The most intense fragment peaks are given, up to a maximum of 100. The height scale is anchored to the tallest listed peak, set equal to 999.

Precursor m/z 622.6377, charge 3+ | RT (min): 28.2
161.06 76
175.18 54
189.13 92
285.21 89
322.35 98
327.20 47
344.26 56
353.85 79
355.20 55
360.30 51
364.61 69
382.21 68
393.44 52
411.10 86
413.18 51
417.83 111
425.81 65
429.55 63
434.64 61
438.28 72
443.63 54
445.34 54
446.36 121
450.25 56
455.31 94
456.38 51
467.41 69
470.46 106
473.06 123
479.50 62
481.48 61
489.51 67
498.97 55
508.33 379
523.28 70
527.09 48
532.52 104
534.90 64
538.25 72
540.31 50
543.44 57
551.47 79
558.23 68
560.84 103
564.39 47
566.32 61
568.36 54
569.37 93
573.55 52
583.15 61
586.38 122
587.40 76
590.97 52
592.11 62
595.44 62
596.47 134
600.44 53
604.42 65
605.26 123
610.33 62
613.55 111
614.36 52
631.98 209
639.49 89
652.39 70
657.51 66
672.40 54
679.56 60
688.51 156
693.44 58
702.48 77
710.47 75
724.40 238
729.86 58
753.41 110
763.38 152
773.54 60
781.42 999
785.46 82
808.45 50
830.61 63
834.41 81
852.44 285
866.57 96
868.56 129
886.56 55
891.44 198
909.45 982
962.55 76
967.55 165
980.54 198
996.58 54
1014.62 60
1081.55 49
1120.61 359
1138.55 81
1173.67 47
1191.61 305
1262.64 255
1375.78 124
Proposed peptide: TSNGLLAAGTAGAGTDGEFR (99%)
Precursor mass error: -0.1 ppm; Share of listed intensity explained: 64%; Bond coverage: 14 of 19; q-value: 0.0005; Stretches of unproven order: T1-S2, N3-G4, T15-D16, G17-E18
Marked peaks:
175.18: y1+
322.35: y2+
508.33: y4+
724.40: y6+
781.42: y7+
852.44: y8+
909.45: y9+
980.54: y10+
1081.55: y11+
1138.55: y12+
189.13: b2+
360.30: b4+
586.38: b6+
657.51: b7+
785.46: b9+
886.56: b10+
479.50: b11++
1014.62: b12+
543.44: b13++
763.38: y7-H2O+
834.41: y8-H2O+
891.44: y9-H2O+
532.52: y11-H2O++
1120.61: y12-H2O+
560.84: y12-H2O++
1191.61: y13-H2O+
596.47: y13-H2O++
1262.64: y14-H2O+
631.98: y14-H2O++
688.51: y15-H2O++
285.21: b3-H2O+
568.36: b6-H2O+
569.37: b6-NH3+
639.49: b7-H2O+
710.47: b8-H2O+
868.56: b10-H2O+
470.46: b11-H2O++
996.58: b12-H2O+
613.55: b15-H2O++
445.34: a5+
455.31: b5-H2O+ or y9++
605.26: y13++ or y5-H2O+

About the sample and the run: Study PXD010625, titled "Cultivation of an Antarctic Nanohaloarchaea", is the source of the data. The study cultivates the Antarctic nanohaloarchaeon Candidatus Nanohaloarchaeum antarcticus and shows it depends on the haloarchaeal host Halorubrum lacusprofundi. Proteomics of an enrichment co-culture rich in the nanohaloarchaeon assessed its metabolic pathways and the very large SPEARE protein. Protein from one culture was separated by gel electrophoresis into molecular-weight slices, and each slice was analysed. Recorded for this sample: run type: fraction series; organism: Candidatus Nanohaloarchaeum antarcticus with Halorubrum lacusprofundi (enrichment co-culture); material: cells (whole cell protein extract); extract: SDS-PAGE gel slice, in-gel trypsin digest; fraction: gel slice 175-315 kDa. Proteolysis: trypsin. The peptides were measured on Orbitrap Fusion Lumos. Low-resolution MS/MS; allow 0.5 m/z on fragment masses.